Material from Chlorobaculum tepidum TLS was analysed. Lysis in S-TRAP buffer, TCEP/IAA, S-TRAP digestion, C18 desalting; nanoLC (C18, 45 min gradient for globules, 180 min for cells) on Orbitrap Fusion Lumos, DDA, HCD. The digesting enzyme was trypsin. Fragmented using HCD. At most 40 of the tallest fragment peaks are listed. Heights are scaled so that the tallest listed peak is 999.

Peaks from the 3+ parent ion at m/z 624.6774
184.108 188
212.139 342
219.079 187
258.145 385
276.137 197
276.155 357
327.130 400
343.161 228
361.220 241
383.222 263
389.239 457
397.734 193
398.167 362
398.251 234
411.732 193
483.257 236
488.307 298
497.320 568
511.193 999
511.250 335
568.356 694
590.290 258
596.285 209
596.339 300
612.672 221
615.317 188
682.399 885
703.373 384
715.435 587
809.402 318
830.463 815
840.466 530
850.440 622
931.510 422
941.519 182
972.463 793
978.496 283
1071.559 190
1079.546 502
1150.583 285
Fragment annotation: 276.155 is y2 +EK, 389.239 is y3 +L, 488.307 is y4 +V, 715.435 is y7 +GAV, 830.463 is y8 +D, 931.510 is y9 +T, 398.251 is b3 +RQI, 497.320 is b4 +V, 568.356 is b5 +A, 682.399 is b6 +N, 840.466 is b8 +TG, 941.519 is b9 +T, 258.145 is y2-H2O, 1071.559 is y11-H2O, 383.222 is b7-H2O^2, 411.732 is b8-H2O^2, 343.161 is int. DGAV
ID: RQIVANTGTTDGAVVLEK 99%
Mods: none | Chemical formula: C79H138N24O28 | Calculated mass: 1871.0112 Da | Precursor mass error: -0.5 ppm | Explained intensity: 48% | Bond coverage: 11 of 17 | Protein's organism: Chlorobaculum tepidum | Observed mass: 1871.010 Da | Cleavage: one end was not made by the enzyme